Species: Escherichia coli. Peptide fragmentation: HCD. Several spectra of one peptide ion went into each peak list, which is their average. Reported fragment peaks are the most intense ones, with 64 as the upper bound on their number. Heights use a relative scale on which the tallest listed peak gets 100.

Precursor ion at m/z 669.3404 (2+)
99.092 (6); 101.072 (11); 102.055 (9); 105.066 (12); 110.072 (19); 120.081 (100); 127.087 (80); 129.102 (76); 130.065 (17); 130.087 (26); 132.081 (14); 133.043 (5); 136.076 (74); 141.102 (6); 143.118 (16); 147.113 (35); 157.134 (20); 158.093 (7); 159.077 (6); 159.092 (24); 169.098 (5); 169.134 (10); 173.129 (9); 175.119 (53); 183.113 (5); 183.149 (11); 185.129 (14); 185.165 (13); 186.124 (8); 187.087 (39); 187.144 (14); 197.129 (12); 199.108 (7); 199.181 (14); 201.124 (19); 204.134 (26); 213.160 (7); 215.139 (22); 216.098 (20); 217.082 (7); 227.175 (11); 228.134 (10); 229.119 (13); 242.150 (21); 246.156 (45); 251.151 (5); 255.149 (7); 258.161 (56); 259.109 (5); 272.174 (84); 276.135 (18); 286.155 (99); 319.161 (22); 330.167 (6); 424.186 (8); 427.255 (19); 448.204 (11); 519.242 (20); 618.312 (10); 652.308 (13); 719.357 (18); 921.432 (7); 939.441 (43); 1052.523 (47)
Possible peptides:
  VWLGYTVAEN(deam)GK, 0.99
Modified residues: deamidation on N10
Intensity explained: 41%
Bonds covered: 9 of 11
Protein: Sulfur acceptor protein CsdE (csdE, P0AGF2)
Protein positions: 65-76
Protein's organism: Escherichia coli
Order taken from the database: V1-W2, G4-Y5
Fragment ions: 286.155 -> b2; 129.102 -> y1-H2O; 136.076 -> imm Y; 258.161 -> a2; 1052.523 -> y10; 939.441 -> y9; 147.113 -> y1; 130.087 -> y1-NH3; 204.134 -> y2; 159.092 -> imm W; 319.161 -> y3; 519.242 -> y5; 719.357 -> y7; 448.204 -> y4; 618.312 -> y6; 102.055 -> imm E; 186.124 -> y2-H2O; 921.432 -> y9-H2O